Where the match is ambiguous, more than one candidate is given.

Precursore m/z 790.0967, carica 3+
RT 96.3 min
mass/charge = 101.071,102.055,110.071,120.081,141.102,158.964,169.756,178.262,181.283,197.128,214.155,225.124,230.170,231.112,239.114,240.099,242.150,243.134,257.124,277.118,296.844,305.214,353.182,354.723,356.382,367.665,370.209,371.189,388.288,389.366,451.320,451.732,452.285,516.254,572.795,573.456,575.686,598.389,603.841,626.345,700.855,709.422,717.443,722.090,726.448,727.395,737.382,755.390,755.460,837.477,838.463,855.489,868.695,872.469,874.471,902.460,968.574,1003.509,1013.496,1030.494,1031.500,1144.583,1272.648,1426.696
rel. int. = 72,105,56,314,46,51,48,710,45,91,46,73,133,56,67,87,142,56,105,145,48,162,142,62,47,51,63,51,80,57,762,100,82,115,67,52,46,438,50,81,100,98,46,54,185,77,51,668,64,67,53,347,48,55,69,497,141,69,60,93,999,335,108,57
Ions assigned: 451.32 y1, 598.39 y2, 726.45 y3, 855.49 y4, 968.57 y5, 452.29 b1, 626.35 b3, 755.39 b4, 902.46 b5, 1031.50 b6, 1144.58 b7, 1272.65 b8, 709.42 y3-NH3, 837.48 y4-H2O, 838.46 y4-NH3, 603.84 y7-H2O²⁺, 737.38 b4-H2O, 1013.50 b6-H2O, 727.40 a4, 1003.51 a6, 214.16 int(LQ-CO), 225.12 int(EL-H2O), 242.15 int(LQ), 243.13 int(EL), 257.12 int(QQ), 277.12 int(EF), 370.21 int(LQQ), 101.07 immonium Q, 102.06 immonium E, 120.08 immonium F, 305.21 tag ion
Possible identities: {"[TMTpro]-FSSEFELQQLEQFK[TMTpro]": 0.99}
Precursor mass error: +3.2 ppm
Share of listed intensity explained: 69%
Cleavages seen: 12 of 13
Source protein: Aminopeptidase N (Anpep, P97449)
Residues: 908-921
Organism: Mus musculus
Order not fixed by the main ion series: none

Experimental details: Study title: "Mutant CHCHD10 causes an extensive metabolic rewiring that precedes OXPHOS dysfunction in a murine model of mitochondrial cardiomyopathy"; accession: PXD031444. Sample origin: Mus musculus. Experimental condition: material: heart. Enzyme used for proteolysis: trypsin. Instrument: Orbitrap Fusion Lumos, HCD.